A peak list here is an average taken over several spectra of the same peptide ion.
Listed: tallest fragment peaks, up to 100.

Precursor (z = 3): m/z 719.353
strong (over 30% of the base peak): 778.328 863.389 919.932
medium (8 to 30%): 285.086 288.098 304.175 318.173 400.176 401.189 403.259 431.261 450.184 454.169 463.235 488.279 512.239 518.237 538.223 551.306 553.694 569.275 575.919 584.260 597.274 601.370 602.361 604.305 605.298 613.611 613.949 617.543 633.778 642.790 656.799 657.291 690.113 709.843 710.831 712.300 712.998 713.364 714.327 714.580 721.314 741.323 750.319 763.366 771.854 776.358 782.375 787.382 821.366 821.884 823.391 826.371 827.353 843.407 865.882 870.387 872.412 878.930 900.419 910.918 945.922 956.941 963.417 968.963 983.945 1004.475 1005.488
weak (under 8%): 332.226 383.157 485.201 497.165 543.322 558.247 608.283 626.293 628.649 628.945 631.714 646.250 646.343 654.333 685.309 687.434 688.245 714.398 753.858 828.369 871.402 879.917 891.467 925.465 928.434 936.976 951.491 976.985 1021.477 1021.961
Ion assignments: 826.371 -> y7, 963.417 -> y8 +H, 633.778 -> y11^2 +TTT, 778.328 -> y14^2 +GTM, 863.389 -> y15^2 +K[Acetyl], 919.932 -> y16^2 +I, 318.173 -> b3 +FGI, 431.261 -> b4 +I, 601.370 -> b5 +K[Acetyl], 400.176 -> y3-H2O, 401.189 -> y3-NH3, 558.247 -> y5-H2O, 721.314 -> y6-H2O, 741.323 -> y13-NH3^2, 910.918 -> y16-H2O^2, 782.375 -> b14-NH3^2, 713.364 -> precursor-H2O^3
Possible sequences:
#1 FGIIK[Acetyl]GTMTTTHSYTGDQR	0.90
Modified residues: acetylation on K5
Chemical formula: C93H146N26O31S
Bonds covered: 6 of 18

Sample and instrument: The sample under study is from Zea mays. Dissociation method: CID.